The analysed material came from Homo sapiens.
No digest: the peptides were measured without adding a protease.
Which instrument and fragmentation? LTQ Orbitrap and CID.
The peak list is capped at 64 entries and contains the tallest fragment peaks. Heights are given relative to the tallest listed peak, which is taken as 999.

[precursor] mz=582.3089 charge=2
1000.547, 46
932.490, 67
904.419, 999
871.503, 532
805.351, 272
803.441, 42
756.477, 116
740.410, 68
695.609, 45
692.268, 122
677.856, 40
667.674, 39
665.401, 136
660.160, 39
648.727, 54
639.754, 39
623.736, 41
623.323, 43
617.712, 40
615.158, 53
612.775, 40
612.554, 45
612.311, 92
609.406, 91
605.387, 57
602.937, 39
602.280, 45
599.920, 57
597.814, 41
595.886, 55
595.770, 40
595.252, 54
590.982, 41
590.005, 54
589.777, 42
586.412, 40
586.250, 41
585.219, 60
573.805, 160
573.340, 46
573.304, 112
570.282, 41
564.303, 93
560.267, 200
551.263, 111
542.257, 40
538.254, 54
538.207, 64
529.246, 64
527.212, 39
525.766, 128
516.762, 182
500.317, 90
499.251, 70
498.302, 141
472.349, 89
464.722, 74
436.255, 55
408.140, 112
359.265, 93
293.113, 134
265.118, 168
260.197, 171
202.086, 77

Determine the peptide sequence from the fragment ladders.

At charge 2+, a precursor m/z of 582.3089 gives a neutral mass of 1162.603 Da.

y series, read from the C-terminus, starting from water plus a proton (19.018):
y2 260.197: +241.179 = possibly K + L/I (order not shown)
y3 359.265: +99.068 = V
y4 472.349: +113.084 = L/I
y5 609.406: +137.057 = H
y6 756.477: +147.071 = F
y7 871.503: +115.026 = D
y8 1000.547: +129.044 = E
Beyond the last y ion, up to the whole peptide (MH+): 163.06 = Y

With a proton (1.007) as the starting point, the b ladder from the N-terminus reads:
b2 293.113: +292.106 = possibly E + Y (order not shown)
b3 408.140: +115.027 = D
b5 692.268: +284.128 = possibly F + H (order not shown)
b6 805.351: +113.083 = L/I
b7 904.419: +99.068 = V
Step from the last b ion to MH+ less water: 241.18 = possibly K + L/I (order not shown)

What the steps support is YEDFHLV<241.179>; they leave the rest open. L stands for leucine or isoleucine, which have the same mass.

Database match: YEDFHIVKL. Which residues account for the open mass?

KL weighs 241.179, for the gap of 241.179.
The peptide's calculated mass is 1162.602 Da.

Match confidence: firm
Peak identities:
260.197 → y(2)
265.118 → a(2)
293.113 → b(2)
359.265 → y(3)
408.140 → b(3)
436.255 → y(7) 2+
472.349 → y(4)
516.762 → b(8) 2+
573.304 → prec-H2O 2+
609.406 → y(5)
692.268 → b(5)
756.477 → y(6)
805.351 → b(6)
871.503 → y(7)
904.419 → b(7)
1000.547 → y(8)